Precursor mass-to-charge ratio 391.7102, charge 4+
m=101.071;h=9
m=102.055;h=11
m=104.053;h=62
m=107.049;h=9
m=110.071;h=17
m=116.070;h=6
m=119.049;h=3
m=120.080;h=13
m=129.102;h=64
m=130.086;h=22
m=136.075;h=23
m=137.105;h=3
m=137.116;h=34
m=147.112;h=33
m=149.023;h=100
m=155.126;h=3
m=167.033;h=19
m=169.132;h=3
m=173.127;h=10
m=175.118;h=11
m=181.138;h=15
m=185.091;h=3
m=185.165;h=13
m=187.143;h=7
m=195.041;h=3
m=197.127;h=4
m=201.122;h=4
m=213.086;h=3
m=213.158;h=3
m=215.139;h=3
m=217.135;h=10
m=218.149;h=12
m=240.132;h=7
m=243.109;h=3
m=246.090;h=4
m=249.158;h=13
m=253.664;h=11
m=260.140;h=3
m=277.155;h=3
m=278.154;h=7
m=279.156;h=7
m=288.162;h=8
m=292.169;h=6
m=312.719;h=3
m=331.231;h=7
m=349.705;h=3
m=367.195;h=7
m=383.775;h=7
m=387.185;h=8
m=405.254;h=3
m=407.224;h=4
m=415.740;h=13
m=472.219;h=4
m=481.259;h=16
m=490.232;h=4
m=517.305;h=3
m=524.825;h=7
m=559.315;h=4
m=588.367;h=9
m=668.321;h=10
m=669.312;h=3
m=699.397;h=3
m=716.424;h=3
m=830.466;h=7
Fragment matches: y1 = 147.11 | y2 = 218.15 | y3 = 331.23 | y5 = 588.37 | y6 = 716.42 | y7 = 830.47 | y7(2+) = 415.74 | y8(2+) = 481.26 | b2 = 260.14 | b4 = 490.23 | y1-H2O = 129.10 | y1-NH3 = 130.09 | y2-NH3 = 201.12 | y6-NH3 = 699.40 | y6-H2O(2+) = 349.71 | y7-NH3(2+) = 407.22 | b4-H2O = 472.22 | Q immonium = 101.07 | E immonium = 102.06 | M immonium = 104.05
Leading candidate: MKETIMNQEKLAK [0.99]
Elemental formula: C66H118N18O21S2
Share of listed intensity explained: 40%
Backbone bonds with an ion: 9 of 12
Source protein: Transcription factor BTF3 (BTF3, P20290)
Location: 45-57
Species: Homo sapiens
Precursor neutral mass: 1562.812 Da
Residues whose order the peaks leave open: M1-K2, E3-T4, E9-K10

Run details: The sample was obtained from Homo sapiens. Experimental condition: material: cell lysate; method: SILAC, Q Exactive; silac pair: MCF-10A vs MCF-7. Which fragmentation method? HCD.